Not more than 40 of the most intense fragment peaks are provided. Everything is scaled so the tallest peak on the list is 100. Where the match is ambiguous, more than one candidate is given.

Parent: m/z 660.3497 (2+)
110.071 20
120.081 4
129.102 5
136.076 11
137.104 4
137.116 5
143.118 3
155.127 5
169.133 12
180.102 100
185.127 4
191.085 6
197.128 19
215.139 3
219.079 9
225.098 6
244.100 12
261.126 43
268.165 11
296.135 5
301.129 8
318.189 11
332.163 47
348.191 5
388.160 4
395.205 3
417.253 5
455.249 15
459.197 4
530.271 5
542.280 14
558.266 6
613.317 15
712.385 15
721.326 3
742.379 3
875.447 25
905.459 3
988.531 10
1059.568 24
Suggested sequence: LM(ox)ALYVASHYK(+8)
Probability correct: 0.99
Mods: oxidation on M2 and a heavy SILAC label on K11 | Precursor error: +1.0 ppm | Share of listed intensity explained: 67% | Backbone bonds with an ion: 9 of 10 | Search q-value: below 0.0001 | Organism: Homo sapiens | Observed mass: 1318.685 Da | Order not shown by the fragments: L1-M2
Peak identities: 110.071 = imm(H), 136.076 = imm(Y), 137.116 = y1-H2O, 155.127 = y1, 185.127 = AL internal, 191.085 = M(ox)A-CO internal, 197.128 = b2-CH4SO, 219.079 = M(ox)A internal, 225.098 = SH internal, 261.126 = b2, 268.165 = b3-CH4SO, 296.135 = ASH internal, 301.129 = HY internal, 318.189 = y2, 332.163 = b3, 348.191 = ALY internal, 388.160 = SHY internal, 395.205 = VASH internal, 455.249 = y3, 459.197 = ASHY internal, 542.280 = y4, 613.317 = y5, 712.385 = y6, 875.447 = y7, 988.531 = y8, 1059.568 = y9

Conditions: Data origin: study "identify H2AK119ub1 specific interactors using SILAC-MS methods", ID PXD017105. Organism: Homo sapiens. Experimental condition: strain: HEK293T; material: nuclear extract pull-down; extract: mononucleosome pull-down, in-gel digest; bait: H2AK119ub1 mononucleosome and unmodified H2A mononucleosome mixed. For digestion, trypsin was used. Mass spectrometer: Q Exactive. Fragmentation method: HCD.